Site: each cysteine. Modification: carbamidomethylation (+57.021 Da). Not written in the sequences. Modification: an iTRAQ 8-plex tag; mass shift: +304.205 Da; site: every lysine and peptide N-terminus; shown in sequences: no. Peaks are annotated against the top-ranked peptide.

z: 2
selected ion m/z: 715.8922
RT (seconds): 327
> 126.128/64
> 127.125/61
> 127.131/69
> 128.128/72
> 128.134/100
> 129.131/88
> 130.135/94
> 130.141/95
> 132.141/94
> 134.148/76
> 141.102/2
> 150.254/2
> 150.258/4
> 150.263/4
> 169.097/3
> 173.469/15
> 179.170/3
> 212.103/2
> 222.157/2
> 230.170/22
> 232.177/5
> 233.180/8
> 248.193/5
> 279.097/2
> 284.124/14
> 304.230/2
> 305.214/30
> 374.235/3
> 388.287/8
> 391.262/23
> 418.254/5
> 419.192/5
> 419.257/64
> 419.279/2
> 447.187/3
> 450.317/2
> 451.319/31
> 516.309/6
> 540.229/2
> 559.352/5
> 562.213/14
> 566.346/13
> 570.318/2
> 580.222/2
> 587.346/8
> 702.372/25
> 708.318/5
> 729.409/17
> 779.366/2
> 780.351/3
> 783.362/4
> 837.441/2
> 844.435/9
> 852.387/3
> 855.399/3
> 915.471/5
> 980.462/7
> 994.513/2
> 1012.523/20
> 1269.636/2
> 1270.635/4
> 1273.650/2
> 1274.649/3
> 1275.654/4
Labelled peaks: 451.319 (y1 +K); 566.346 (y2 +D); 729.409 (y3 +Y); 844.435 (y4 +D); 915.471 (y5 +A); 1012.523 (y6 +P); 419.257 (b1 +N); 516.309 (b2 +P); 587.346 (b3 +A); 702.372 (b4 +D); 980.462 (b6 +YD); 994.513 (y6-H2O); 570.318 (b3-NH3); 391.262 (a1); 559.352 (a3); 305.214 (tag ion)
Best candidate: NPADYDK
Match confidence: confident
Modified residues: only the fixed ones
Calculated mass: 1429.7663 Da
Precursor mass error: +2.5 ppm
Explained intensity: 21%
Bonds covered: 6 of 6
Protein match: Aconitate hydratase, mitochondrial (ACO1, P19414)
Protein's organism: Saccharomyces cerevisiae
Neutral mass: 1429.770 Da

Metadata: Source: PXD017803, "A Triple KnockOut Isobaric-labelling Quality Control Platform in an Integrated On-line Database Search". The origin of the sample is Saccharomyces cerevisiae. The digestion used trypsin. Fragmentation | HCD.